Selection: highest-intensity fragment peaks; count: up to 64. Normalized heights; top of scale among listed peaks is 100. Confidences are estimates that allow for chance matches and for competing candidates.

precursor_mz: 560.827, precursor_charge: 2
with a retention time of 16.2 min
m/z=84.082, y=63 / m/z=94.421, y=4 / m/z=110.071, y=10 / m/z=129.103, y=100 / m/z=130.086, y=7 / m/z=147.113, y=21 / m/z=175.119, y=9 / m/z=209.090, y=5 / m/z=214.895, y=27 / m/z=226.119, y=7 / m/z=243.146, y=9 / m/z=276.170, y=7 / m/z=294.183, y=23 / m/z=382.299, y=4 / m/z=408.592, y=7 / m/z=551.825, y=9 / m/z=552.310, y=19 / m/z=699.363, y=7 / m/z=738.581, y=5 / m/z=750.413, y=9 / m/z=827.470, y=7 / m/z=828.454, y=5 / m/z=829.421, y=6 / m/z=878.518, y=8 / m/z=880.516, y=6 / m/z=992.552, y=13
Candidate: KNKDNVKFK, very strong
Modifications: none | Chemical formula: C50H85N15O14 | Backbone bonds with an ion: 5 of 8 | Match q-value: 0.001 | From protein: Large ribosomal subunit protein eL38 (Rpl38, Q9JJI8) | Residues: 27-35 | Species: Mus musculus | Observed mass: 1119.639 Da
Fragment annotation: imm. K-NH3 = 84.08, y1-H2O = 129.10, y1-NH3 = 130.09, y1 = 147.11, b2-NH3 = 226.12, b2 = 243.15, y2-H2O = 276.17, y2 = 294.18, p-H2O++ = 551.83, p-NH3++ = 552.31, y6 = 750.41, b7 = 827.47, y7 = 878.52, y8 = 992.55

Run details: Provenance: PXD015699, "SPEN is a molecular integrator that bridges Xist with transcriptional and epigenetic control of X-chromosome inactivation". This sample is of Mus musculus origin. Recorded for this sample: material: nuclear extract; extract: GFP-trap immunoprecipitate. Enzyme used for proteolysis: trypsin. For these measurements the instrument was Q Exactive HF-X and fragmentation was done by HCD.